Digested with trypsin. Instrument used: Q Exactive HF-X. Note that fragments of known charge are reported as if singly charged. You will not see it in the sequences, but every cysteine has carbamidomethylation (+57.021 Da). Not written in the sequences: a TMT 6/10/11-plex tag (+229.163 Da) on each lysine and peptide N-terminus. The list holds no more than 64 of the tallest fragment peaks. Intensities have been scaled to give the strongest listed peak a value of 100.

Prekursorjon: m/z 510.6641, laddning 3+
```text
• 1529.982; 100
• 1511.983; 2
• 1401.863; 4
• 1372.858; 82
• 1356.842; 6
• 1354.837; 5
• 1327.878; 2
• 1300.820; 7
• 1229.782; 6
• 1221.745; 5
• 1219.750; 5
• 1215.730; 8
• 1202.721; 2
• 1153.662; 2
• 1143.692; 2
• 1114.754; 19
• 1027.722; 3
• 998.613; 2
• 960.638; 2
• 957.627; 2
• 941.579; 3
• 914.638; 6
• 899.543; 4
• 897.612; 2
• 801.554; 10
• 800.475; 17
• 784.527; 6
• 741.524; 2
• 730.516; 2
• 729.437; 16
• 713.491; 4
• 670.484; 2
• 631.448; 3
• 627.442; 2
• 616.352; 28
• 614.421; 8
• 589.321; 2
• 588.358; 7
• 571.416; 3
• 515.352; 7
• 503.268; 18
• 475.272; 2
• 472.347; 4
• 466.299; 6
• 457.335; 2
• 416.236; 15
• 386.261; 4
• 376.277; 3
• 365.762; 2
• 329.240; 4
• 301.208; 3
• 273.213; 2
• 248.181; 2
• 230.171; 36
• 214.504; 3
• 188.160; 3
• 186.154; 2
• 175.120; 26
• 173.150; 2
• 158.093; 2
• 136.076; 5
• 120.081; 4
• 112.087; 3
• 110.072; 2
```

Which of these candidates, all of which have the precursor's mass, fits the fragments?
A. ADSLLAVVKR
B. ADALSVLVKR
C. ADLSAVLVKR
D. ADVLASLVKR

A, namely ADSLLAVVKR.

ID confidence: 99%
Ion assignments:
112.087 Imm-R-17
158.093 y1-17
175.120 y1
230.171 tag ion
273.213 a1
301.208 b1
365.762 y4^2
416.236 b2
475.272 a3
503.268 b3
515.352 y2-17
588.358 a4
614.421 y3-17
616.352 b4
627.442 AVVK internal
631.448 y3
713.491 y4-17
729.437 b5
730.516 y4
784.527 y5-17
800.475 b6
801.554 y5
897.612 y6-17
899.543 b7
914.638 y6
998.613 b8
1027.722 y7
1114.754 y8
1229.782 y9
1529.982 precursor